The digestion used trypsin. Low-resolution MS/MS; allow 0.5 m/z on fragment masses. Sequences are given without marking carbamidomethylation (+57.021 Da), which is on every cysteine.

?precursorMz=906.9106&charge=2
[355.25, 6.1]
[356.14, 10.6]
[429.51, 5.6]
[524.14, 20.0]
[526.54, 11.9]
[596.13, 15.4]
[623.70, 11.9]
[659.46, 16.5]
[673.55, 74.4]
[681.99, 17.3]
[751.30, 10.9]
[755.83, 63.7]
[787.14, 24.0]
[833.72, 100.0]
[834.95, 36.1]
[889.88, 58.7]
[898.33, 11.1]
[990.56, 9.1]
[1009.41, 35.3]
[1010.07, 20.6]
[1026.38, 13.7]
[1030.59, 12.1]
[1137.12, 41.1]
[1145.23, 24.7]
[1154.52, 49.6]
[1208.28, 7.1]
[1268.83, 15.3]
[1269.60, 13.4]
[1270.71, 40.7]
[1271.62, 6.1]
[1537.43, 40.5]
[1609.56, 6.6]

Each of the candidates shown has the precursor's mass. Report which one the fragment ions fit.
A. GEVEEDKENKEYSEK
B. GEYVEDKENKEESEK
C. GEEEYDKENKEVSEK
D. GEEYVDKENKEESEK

Pick A, GEVEEDKENKEYSEK.

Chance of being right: 0.99
Fragment matches:
- 659.46: b6
- 787.14: b7
- 833.72: b14²⁺
- 1009.41: y8-NH3
- 1026.38: y8
- 1030.59: b9
- 1154.52: y9
- 1537.43: b13
- 1609.56: y13-NH3